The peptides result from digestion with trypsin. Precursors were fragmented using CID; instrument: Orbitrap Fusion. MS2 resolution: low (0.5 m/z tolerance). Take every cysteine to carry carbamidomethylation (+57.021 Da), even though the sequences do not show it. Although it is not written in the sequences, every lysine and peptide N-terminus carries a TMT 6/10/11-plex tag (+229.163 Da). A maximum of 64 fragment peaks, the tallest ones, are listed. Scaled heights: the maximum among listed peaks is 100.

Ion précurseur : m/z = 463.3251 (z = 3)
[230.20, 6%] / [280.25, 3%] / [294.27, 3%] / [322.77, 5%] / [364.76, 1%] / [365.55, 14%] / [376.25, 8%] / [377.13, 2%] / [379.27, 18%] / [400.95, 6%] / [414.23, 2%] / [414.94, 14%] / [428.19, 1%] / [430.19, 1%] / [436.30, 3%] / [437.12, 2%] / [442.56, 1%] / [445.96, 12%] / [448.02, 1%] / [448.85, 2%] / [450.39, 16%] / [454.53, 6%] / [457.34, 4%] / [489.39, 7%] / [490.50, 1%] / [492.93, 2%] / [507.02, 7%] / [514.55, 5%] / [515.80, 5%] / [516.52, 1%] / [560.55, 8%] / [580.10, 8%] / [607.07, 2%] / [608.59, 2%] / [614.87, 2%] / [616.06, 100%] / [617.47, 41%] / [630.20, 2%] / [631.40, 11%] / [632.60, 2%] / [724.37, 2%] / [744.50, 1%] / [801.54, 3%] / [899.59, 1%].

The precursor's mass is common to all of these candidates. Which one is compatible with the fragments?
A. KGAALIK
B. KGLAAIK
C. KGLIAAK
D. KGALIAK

B, sequence KGLAAIK. b and y ions with a match: 10 for A, 15 for B, 10 for C and 10 for D.

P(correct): 0.99
Marked peaks: b1(2+) at 294.27; b2(2+) at 322.77; y1 at 376.25; y1 M+1 at 377.13; b3(2+) at 379.27; b4(2+) at 414.94; b5(2+) at 450.39; prec-H2O(3+) at 457.34; y2 at 489.39; y2 M+1 at 490.50; b6(2+) at 507.02; y4 at 631.40; y4 M+1 at 632.60; y5 at 744.50; y6 at 801.54; b5 at 899.59